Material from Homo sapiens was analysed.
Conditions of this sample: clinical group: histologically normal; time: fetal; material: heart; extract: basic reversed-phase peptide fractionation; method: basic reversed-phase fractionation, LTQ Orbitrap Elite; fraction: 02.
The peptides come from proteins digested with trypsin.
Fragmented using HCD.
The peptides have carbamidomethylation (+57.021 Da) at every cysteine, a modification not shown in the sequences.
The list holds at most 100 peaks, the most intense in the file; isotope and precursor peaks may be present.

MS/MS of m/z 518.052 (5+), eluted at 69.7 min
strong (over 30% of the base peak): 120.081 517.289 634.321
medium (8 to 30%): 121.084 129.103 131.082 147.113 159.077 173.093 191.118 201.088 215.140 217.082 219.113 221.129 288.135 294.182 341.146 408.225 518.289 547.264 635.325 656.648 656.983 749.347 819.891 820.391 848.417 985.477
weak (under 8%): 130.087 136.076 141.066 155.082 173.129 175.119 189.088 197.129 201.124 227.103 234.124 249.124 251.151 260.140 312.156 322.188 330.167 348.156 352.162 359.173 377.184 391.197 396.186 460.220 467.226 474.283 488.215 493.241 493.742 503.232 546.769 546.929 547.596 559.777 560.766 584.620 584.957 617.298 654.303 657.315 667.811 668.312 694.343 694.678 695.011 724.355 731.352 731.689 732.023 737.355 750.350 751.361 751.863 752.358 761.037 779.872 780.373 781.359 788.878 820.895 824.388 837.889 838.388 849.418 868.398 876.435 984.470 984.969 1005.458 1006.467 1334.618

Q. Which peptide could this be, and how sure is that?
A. GTFAQ(+0.98)LSELHCDKLHVDPENFK
Match confidence: firm

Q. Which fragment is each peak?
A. y1 = 147.113; y2 = 294.182; y3 = 408.225; y5 = 634.321; y6 = 749.347; y7 = 848.417; y8 = 985.477; y8^2 = 493.241; y12^2 = 751.361; y13^2 = 819.891; y13^3 = 546.929; y14^2 = 876.435; y14^3 = 584.620; y16^2 = 984.470; y16^3 = 656.648; y17^3 = 694.343; y18^3 = 737.355; y19^3 = 761.037; b2 = 159.077; b4 = 377.184; y1-H2O = 129.103; y1-NH3 = 130.087; y3-NH3 = 391.197; y5-NH3 = 617.298; b2-H2O = 141.066; b3-H2O = 288.135; b4-H2O = 359.173; b5-H2O = 488.215; a2 = 131.082; int AQ(+0.98)-CO = 173.093; int LS-CO = 173.129; int SE-CO = 189.088; int FA-CO = 191.118; int AQ(+0.98) = 201.088; int LS = 201.124; int SE = 217.082; int FA = 219.113; int TF-CO = 221.129; int PE = 227.103; int TF = 249.124; int LH = 251.151; int VDP = 312.156; int Q(+0.98)LS = 330.167; int PEN = 341.146; int FAQ(+0.98) = 348.156; int HVD = 352.162; int SELH = 467.226; imm. F = 120.081; imm. F+i = 121.084; y8^2+i = 493.742; y13^3+i = 547.264; y13^3+2i = 547.596; y14^3+i = 584.957; y5+i = 635.325; y16^3+i = 656.983; y16^3+2i = 657.315; y17^3+i = 694.678; y17^3+2i = 695.011; y6+i = 750.350; y12^2+i = 751.863; y12^2+2i = 752.358; y13^2+i = 820.391; y13^2+2i = 820.895; y7+i = 849.418; y16^2+i = 984.969

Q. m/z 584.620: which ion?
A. m/z 584.620 = y14^3; the last 14 residues (LHCDKLHVDPENFK), charge 3+.

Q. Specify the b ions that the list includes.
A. b2 and b4.

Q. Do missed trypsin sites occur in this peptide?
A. Number missed: 1, directly after K13.

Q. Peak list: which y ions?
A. y1, y2, y3, y5, y6, y7, y8, y12, y13, y14, y16, y17, y18 and y19.